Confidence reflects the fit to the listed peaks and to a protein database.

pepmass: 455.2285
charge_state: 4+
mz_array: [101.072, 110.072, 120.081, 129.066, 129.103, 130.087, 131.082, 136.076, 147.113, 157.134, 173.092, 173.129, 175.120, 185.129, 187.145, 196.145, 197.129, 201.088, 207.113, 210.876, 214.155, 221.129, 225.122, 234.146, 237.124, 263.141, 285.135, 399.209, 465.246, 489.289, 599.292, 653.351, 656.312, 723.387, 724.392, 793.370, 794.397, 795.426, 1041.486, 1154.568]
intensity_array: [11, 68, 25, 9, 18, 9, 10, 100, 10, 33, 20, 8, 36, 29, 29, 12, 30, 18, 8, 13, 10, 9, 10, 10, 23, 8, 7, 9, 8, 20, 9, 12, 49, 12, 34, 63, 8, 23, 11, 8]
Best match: QLGTTYLTFHGAEHSR (0.90)
Precursor mass error: -0.4 ppm | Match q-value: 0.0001 | Source protein: Uncharacterized protein YwfO (ywfO, P39651) | Taxon: Bacillus subtilis | Stretches of unproven order: Q1-Y6, T8-F9, A12-E13, H14-S15
Ion assignments: 175.12: y(1) | 399.21: y(3) | 599.29: y(5) | 656.31: y(6) | 793.37: y(7) | 1041.49: y(9) | 1154.57: y(10) | 225.12: b(2)-NH3 | 101.07: a(1) | 214.16: a(2) | 129.07: internal GA | 173.09: internal AE-CO | 201.09: internal AE | 285.14: internal FH | 110.07: H immonium | 120.08: F immonium | 136.08: Y immonium

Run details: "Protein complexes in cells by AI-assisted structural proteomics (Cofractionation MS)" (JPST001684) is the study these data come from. Taxonomy: Bacillus subtilis subsp. subtilis str. 168. Enzyme used for proteolysis: trypsin. The mass spectrometer was Q Exactive.